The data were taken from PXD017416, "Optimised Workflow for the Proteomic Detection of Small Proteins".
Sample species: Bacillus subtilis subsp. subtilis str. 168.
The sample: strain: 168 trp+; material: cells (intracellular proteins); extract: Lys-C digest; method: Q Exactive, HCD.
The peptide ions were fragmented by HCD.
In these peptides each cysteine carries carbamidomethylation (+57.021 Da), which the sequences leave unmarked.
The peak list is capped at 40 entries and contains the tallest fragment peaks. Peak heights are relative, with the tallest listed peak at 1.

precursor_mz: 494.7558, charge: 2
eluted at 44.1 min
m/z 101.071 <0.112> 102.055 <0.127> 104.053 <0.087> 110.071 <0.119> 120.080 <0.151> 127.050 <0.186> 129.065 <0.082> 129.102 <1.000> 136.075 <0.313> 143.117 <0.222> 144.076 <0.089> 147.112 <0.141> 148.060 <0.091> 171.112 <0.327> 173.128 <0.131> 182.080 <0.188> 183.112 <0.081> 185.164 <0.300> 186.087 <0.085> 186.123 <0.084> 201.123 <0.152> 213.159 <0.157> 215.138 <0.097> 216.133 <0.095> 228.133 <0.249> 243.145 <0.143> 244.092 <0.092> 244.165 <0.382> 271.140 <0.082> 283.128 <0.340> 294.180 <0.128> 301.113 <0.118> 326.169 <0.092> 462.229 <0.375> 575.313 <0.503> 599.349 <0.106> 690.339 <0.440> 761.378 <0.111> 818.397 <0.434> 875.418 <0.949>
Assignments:
y1+ 148.060
y4+ 462.229
y5+ 575.313
y6+ 690.339
y7+ 761.378
y8+ 818.397
y9+ 875.418
b2+ 171.112
b3+ 228.133
a2+ 143.117
internal GA-CO 101.071
internal GA 129.065
internal GGA 186.087
internal GAD 244.092
internal GGAD 301.113
immonium E 102.055
Possible peptides:
  LGGADIARSE (prob. 0.99)
Elemental formula: C40H69N13O16
Error: -1.5 ppm
Explained intensity: 48%
Bond coverage: 7 of 9
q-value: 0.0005
Protein match: Small ribosomal subunit protein uS3 (rpsC, P21465)
Protein positions: 156-165
Neutral mass: 987.497 Da
Termini: one end was not made by the enzyme
Order not shown by the fragments: A7-S9